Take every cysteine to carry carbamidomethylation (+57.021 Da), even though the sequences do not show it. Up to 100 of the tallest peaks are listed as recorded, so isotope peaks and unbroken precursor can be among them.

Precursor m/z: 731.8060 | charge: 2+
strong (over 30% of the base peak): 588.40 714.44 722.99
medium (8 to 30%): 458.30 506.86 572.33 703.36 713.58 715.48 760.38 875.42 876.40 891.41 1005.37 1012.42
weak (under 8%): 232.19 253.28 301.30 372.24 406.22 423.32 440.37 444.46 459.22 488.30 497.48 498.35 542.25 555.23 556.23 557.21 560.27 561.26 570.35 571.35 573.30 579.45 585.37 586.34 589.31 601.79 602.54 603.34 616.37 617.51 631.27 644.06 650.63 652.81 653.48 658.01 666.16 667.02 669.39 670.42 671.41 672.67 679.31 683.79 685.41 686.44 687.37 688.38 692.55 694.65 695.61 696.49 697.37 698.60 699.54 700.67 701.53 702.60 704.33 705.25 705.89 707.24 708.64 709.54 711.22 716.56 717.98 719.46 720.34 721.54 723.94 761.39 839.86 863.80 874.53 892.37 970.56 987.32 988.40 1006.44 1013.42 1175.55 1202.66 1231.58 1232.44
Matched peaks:
y2 +GR: 232.19
y4 +PE: 458.30
y5 +N: 572.33
y8 +DGM: 875.42
y9 +H: 1012.42
y9++: 506.86
y10 +Y: 1175.55
y11++ +E: 652.81
b8: 891.41
b9 +N: 1005.37
b11 +PE: 1231.58
y5-NH3: 555.23
b5-H2O: 570.35
b9-H2O: 987.32
a5: 560.27
y10++ or b5: 588.40
y6 or b6: 703.36
y7 or b7: 760.38
parent-H2O++: 722.99
y4 iso1: 459.22
b5-H2O iso1: 571.35
y5 iso1: 573.30
y8 iso1: 876.40
b8 iso1: 892.37
b9 iso1: 1006.44
y9 iso1: 1013.42
b11 iso1: 1232.44
Candidates, best first:
- GTEYHDGMNPEGR - 99%
Calculated monoisotopic mass: 1461.5943 Da
Explained intensity: 61%
Bonds covered: 7 of 12
Order not fixed by the main ion series: G1-T2, D6-M8, P10-E11, G12-R13

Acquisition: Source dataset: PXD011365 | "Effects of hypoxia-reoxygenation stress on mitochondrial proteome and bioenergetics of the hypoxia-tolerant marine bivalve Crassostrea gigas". Sampled organism(s): Magallana gigas. Conditions of this sample: material: gill mitochondria; extract: phosphoprotein-enriched mitochondrial proteins. For digestion, trypsin was used. Fragment tolerance: 0.5 m/z.